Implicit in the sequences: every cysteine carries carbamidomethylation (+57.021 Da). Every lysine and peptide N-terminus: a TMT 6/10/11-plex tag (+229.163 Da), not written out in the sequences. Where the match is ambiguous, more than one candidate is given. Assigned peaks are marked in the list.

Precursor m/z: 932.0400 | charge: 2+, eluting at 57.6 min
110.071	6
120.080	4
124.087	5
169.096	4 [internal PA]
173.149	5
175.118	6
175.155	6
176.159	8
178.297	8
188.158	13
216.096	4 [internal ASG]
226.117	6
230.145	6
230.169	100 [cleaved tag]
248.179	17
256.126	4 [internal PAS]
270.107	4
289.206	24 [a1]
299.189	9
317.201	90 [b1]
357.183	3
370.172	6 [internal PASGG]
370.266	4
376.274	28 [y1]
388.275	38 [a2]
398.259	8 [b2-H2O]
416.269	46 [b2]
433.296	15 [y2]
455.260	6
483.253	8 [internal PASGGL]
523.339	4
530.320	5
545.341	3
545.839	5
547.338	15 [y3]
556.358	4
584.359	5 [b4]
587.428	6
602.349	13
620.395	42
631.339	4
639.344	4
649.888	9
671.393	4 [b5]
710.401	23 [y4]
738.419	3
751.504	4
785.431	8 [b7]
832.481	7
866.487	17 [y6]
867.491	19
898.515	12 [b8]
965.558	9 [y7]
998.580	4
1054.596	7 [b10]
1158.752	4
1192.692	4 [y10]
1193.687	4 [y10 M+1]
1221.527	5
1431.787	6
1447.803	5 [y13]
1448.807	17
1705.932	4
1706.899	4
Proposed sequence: SVPASGGLVGVYNGK
Match confidence: near certain
Mods: only the fixed ones
Monoisotopic mass: 1862.0667 Da
Intensity explained: 63%
Cleavages seen: 12 of 14
From protein: Prenylcysteine oxidase 1 (Pcyox1, Q9CQF9)
Species: Mus musculus
Precursor neutral mass: 1862.065 Da
Residues whose order the peaks leave open: P3-A4

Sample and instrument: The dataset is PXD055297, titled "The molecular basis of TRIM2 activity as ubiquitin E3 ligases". Organisms in this study: Homo sapiens and Mus musculus. Enzymatic digestion was performed using trypsin. Dissociation method: HCD.